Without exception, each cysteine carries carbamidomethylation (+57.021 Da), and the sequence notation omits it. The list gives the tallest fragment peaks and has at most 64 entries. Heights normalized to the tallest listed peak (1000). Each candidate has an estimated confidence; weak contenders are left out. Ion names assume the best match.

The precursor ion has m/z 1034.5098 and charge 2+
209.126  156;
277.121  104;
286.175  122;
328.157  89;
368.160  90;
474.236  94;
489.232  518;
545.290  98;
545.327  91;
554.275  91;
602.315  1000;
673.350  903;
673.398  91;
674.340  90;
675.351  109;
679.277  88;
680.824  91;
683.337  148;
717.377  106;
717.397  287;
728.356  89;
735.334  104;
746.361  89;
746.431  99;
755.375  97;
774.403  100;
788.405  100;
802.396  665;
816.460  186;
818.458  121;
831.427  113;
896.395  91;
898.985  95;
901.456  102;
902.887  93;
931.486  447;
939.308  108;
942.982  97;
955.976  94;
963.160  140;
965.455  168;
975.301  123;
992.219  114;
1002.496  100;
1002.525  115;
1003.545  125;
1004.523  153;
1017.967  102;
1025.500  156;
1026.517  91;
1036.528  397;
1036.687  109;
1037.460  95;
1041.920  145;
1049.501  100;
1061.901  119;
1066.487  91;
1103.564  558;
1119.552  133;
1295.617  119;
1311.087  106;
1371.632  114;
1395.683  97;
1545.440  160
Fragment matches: 717.397 [y(7)], 816.460 [y(8)], 931.486 [y(9)], 1002.525 [y(10)], 1103.564 [y(11)], 1395.683 [y(13)], 489.232 [b(4)], 602.315 [b(5)], 673.350 [b(6)], 802.396 [b(7)], 965.455 [b(8)], 955.976 [y(18)-H2O++], 209.126 [b(2)-H2O], 1119.552 [b(10)-H2O], 774.403 [a(7)], 1025.500 [parent-H2O++]
Best hit: [Delta:H(2)C(2)]-ISFDLAEYTADVDGVGTLR
Posterior probability: 0.90
Runners-up: none close
Modifications: an acetaldehyde adduct on the N-terminus
Calculated monoisotopic mass: 2067.0161 Da
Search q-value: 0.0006
Protein match: GDP-mannose 4,6 dehydratase (GMDS, O60547)
Location: 116-134
Measured neutral mass: 2067.005 Da

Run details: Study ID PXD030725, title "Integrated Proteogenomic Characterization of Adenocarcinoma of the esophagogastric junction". Taxonomy: Homo sapiens. Sample conditions: material: esophagogastric junction tissue. Digestion enzyme: trypsin. Run on autoflex.